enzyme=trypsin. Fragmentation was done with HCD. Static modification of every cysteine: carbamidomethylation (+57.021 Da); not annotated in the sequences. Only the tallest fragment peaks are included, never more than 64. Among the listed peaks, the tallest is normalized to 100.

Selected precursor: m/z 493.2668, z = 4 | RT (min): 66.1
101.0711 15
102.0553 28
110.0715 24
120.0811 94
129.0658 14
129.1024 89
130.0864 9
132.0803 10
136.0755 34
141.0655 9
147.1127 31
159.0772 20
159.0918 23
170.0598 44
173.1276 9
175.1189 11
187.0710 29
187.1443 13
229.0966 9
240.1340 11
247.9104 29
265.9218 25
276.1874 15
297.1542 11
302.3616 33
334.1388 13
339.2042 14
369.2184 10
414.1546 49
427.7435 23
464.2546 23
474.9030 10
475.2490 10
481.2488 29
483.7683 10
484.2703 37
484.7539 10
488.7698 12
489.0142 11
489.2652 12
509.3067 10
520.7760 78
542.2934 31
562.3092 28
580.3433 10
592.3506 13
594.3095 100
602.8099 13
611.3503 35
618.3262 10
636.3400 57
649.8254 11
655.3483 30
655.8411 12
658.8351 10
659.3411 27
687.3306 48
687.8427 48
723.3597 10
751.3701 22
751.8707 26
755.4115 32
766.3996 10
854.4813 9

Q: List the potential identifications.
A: {"QKVIGAGEFGEVYKGM(ox)LK": 0.99}

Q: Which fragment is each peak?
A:
594.3095,y10(2+)
129.1024,y1-H2O
520.7760,y9(2+)
136.0755,Y immonium
755.4115,y6
147.1127,y1
562.3092,y10-CH4SO(2+)
102.0553,E immonium
751.8707,y14(2+) 13C
464.2546,y4
427.7435,y7(2+)
751.3701,y14(2+)
101.0711,a1
339.2042,b3-NH3
334.1388,internal GEF
592.3506,y5
489.2652,parent-NH3(4+) 13C
240.1340,b2-NH3
489.0142,parent-NH3(4+)
649.8254,y11-H2O(2+)
580.3433,b6-NH3
658.8351,y11(2+)
509.3067,b5-NH3
854.4813,y7
130.0864,y1-NH3

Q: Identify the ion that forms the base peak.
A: The peak at m/z 594.3095 is the ion y10(2+), which here means the last 10 residues (FGEVYKGMLK), charge 2+.

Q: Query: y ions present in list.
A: y1, y4, y5, y6, y7, y9, y10, y11 and y14.

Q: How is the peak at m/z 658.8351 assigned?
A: It is y11(2+) at m/z 658.8351: the last 11 residues (EFGEVYKGMLK), charge 2+.